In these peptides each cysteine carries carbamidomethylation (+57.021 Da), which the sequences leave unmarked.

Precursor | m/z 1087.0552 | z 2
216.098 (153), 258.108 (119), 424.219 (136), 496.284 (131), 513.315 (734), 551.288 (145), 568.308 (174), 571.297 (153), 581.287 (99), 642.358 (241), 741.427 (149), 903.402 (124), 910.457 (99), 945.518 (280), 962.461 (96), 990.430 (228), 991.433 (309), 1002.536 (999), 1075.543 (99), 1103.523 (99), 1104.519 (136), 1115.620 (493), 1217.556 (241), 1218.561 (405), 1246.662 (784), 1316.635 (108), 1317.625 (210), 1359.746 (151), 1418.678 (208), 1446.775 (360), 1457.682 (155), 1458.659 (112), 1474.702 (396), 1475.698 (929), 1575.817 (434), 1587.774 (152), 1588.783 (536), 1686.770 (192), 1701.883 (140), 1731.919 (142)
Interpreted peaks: y13 1474.702; y10 1217.556; y8 990.430; b6-H2O 568.308; y13-NH3 1457.682; y5 571.297; y14 1587.774; y4 424.219; y7 903.402; y11 1316.635; y9 1103.523
Rank 1: GLNTSLLGTVNLSNW[Dioxidation]FGGYK
Estimated probability: 40%
Measured neutral mass: 2172.096 Da

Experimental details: The sample material stems from Segatella baroniae B14. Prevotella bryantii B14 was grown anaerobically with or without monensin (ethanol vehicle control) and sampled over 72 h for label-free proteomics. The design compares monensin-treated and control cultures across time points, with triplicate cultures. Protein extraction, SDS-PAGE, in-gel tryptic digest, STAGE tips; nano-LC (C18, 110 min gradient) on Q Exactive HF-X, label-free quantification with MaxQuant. Recorded for this sample: strain: B14; material: cells; medium: M2-B. enzyme=trypsin. Precursor fragmentation: HCD.